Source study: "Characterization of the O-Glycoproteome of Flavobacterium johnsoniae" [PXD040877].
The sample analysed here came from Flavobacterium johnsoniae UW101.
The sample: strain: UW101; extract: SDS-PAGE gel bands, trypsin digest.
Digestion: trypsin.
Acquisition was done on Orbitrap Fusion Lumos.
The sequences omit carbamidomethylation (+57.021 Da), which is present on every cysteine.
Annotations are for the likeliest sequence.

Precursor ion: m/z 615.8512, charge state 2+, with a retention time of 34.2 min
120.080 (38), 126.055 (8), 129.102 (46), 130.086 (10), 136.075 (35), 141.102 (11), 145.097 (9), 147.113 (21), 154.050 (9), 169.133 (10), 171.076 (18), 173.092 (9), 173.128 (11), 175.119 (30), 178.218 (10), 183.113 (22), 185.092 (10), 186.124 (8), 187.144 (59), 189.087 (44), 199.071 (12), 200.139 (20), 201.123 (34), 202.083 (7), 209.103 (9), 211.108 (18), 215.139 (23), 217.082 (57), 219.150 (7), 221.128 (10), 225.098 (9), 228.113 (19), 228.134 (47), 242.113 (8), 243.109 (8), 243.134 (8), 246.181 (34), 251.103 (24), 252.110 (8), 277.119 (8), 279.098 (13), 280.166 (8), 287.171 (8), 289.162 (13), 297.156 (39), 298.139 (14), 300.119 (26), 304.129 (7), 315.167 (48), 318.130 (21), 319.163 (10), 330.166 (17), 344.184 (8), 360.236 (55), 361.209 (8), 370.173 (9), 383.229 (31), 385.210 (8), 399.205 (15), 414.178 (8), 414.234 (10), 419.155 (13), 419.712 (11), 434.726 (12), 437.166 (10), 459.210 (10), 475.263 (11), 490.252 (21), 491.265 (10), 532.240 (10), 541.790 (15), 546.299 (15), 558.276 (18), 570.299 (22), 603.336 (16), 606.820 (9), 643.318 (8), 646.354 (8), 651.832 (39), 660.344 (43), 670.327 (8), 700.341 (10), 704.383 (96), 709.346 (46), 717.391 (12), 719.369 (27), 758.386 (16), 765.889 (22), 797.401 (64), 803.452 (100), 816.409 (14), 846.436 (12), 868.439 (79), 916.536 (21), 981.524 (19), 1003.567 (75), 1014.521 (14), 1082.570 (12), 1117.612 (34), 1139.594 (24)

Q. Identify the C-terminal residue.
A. Residue: lysine (K).

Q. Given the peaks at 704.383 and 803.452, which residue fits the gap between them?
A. The match is valine (V): gap 99.069, residue mass 99.068.

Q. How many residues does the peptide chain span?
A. It has 11 residues.

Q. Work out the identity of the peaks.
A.
803.452  y7
704.383  y6
1003.567  y9
315.167  b3
228.134  b2
129.102  y1-H2O
297.156  b3-H2O
1117.612  y10
246.181  y2
916.536  y8
147.113  y1
490.252  y4
200.139  a2
211.108  b2-NH3
603.336  y5
298.139  b3-NH3
414.234  int(NSLV)
459.210  int(TIED)
130.086  y1-NH3
361.209  y3
287.171  a3
344.184  y3-NH3

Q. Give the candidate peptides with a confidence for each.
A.
* INSLVTIEDVK: 99%

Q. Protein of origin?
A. GreA/GreB family elongation factor (Fjoh_2193, A5FHU8), residues 56 to 66.